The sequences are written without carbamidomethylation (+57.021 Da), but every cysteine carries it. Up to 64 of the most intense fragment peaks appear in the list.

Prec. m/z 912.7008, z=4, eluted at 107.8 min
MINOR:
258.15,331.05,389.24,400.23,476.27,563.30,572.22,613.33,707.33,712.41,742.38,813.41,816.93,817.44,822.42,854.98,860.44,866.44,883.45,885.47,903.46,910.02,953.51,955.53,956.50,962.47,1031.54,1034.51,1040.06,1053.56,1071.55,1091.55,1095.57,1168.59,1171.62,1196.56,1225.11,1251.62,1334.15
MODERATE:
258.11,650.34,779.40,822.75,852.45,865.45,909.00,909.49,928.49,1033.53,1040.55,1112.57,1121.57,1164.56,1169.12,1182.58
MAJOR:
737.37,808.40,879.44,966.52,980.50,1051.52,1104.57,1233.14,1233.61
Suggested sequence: EIVRDIKEKLCYVALDFEN[+0.9840]EMATAASSSSLEK
Estimated confidence: 45%
Lower-ranked matches: EIVRDIKEKLCYVALDFENEMATAASSSSLEK with an M+1 precursor, 45%
A deamidated peptide is hard to tell from a heavier isotope of the unmodified one.
Measured neutral mass: 3646.774 Da
Peak assignments under the best match: y3 (389.24), y4 (476.27), y5 (563.30), y6 (650.34), y7 (737.37), y8 (808.40), y9 (879.44), y10 (980.50), y11 (1051.52), y12 (1182.58), b5 (613.33), b20++ (1233.61), b20+++ (822.75), b21+++ (866.44), y2-H2O (258.15), y10-H2O (962.47), y11-H2O (1033.53), y11-NH3 (1034.51), y12-H2O (1164.56), b8-NH3 (966.52), b20-NH3++ (1225.11)

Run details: Species sampled: Homo sapiens. Conditions of this sample: material: lung tissue; clinical group: lung adenocarcinoma tumor; method: nanoLC-MS/MS, Q Exactive Plus, data-dependent, label-free. Digestion: trypsin. Precursors were fragmented using HCD.